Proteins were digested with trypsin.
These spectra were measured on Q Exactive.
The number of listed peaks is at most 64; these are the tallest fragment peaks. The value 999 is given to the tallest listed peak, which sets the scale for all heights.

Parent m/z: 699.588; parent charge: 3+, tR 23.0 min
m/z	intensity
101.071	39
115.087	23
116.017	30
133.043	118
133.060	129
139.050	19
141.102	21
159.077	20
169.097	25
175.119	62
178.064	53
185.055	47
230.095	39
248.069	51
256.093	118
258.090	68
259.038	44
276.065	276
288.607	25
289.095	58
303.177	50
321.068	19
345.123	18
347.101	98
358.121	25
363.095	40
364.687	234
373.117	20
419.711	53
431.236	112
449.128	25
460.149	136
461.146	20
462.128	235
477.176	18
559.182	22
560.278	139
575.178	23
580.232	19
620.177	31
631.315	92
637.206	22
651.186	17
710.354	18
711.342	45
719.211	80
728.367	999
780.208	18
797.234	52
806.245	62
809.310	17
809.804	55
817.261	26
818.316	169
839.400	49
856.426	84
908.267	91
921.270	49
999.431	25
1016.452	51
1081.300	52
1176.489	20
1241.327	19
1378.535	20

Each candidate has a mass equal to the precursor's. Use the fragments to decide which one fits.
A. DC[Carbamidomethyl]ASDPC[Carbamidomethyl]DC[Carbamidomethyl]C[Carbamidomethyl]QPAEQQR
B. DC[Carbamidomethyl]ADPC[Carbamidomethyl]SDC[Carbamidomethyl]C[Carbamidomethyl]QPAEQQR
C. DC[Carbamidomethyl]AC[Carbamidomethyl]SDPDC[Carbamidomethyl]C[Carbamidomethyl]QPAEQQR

The answer is B, DC[Carbamidomethyl]ADPC[Carbamidomethyl]SDC[Carbamidomethyl]C[Carbamidomethyl]QPAEQQR.

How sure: 99%
Interpreted peaks:
ion	m/z
Q immonium	101.071
C(cam) immonium	133.043
int(PA-CO)	141.102
int(PA)	169.097
y1	175.119
int(PC[Carbamidomethyl]-CO)	230.095
a2	248.069
int(PC[Carbamidomethyl])	258.090
b2	276.065
int(C[Carbamidomethyl]Q)	289.095
y2	303.177
int(C[Carbamidomethyl]C[Carbamidomethyl])	321.068
int(PC[Carbamidomethyl]S)	345.123
b3	347.101
int(C[Carbamidomethyl]SD)	363.095
y6^2	364.687
int(DPC[Carbamidomethyl])	373.117
y7-H2O^2	419.711
y3	431.236
int(C[Carbamidomethyl]C[Carbamidomethyl]Q)	449.128
int(DPC[Carbamidomethyl]S)	460.149
b4	462.128
b5	559.182
y4	560.278
y9-NH3^2	580.232
int(PC[Carbamidomethyl]SDC[Carbamidomethyl])	620.177
y5	631.315
y6-H2O	710.354
y6-NH3	711.342
b6	719.211
y6	728.367
int(PC[Carbamidomethyl]SDC[Carbamidomethyl]C[Carbamidomethyl])	780.208
b7	806.245
y13-H2O^2	809.310
y13-NH3^2	809.804
y13^2	818.316
y7-NH3	839.400
y7	856.426
b8	921.270
y8-NH3	999.431
y8	1016.452
b9	1081.300
y9	1176.489
b10	1241.327
y11	1378.535